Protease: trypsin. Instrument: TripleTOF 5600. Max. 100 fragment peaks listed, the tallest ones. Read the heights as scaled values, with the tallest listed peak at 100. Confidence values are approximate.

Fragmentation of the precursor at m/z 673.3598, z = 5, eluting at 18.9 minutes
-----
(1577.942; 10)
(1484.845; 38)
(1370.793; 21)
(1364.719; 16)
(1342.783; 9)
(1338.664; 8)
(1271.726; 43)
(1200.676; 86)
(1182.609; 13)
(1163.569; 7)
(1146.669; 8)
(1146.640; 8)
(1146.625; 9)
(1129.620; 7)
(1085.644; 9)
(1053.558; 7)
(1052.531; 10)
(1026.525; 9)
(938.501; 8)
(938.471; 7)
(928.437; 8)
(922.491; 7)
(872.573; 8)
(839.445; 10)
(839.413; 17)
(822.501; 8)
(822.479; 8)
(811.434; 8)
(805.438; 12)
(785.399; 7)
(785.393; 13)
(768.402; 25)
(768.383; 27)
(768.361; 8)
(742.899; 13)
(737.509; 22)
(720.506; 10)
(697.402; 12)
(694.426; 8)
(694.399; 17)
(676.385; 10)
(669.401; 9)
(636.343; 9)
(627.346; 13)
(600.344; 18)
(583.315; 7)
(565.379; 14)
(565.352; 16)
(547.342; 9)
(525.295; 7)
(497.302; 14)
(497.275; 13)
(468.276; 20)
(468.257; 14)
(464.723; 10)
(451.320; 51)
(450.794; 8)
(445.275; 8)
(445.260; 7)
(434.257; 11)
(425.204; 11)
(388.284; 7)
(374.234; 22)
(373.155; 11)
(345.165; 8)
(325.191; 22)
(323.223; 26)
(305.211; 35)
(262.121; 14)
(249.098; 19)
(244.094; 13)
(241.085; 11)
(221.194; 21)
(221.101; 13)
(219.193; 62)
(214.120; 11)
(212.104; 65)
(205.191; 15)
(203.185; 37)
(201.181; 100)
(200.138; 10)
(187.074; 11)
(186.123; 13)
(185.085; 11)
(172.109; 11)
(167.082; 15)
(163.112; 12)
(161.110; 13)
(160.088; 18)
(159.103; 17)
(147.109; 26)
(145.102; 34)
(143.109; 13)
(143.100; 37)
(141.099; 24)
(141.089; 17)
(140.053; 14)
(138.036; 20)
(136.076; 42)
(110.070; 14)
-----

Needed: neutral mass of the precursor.
3361.763 Da, which is the difference m/z − 1.00728 multiplied by 5.

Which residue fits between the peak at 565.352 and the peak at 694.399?
The peaks are 129.047 apart, matching glutamate (E) with residue mass 129.043.

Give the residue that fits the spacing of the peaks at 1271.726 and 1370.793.
The gap is 99.067, which matches valine (V), residue mass 99.068.

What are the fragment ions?
1200.676 [b5]; 451.320 [y1]; 1271.726 [b6]; 136.076 [imm. Y]; 1484.845 [b8]; 305.211 [tag ion]; 737.509 [b1]; 1370.793 [b7]; 468.276 [y5(2+)]; 600.344 [y8-18(2+)]; 694.399 [y3]; 565.352 [y2]; 262.121 [int. GGF]; 244.094 [int. EGG]; 805.438 [y4-17]; 676.385 [y3-18]; 1085.644 [b4]; 1342.783 [a7]; 1146.640 [y7]; 450.794 [b2(2+)]; 872.573 [a2]; 1129.620 [y7-17]; 525.295 [y6(2+)]

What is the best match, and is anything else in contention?
- [iTRAQ8plex]-K[iTRAQ8plex]YGQDAVNVGDEGGFAPNIQENK[iTRAQ8plex] - secure

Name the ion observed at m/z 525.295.
That peak, m/z 525.295, is y6(2+): the last 6 residues (NIQENK), charge 2+.

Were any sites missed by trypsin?
1 (after K1).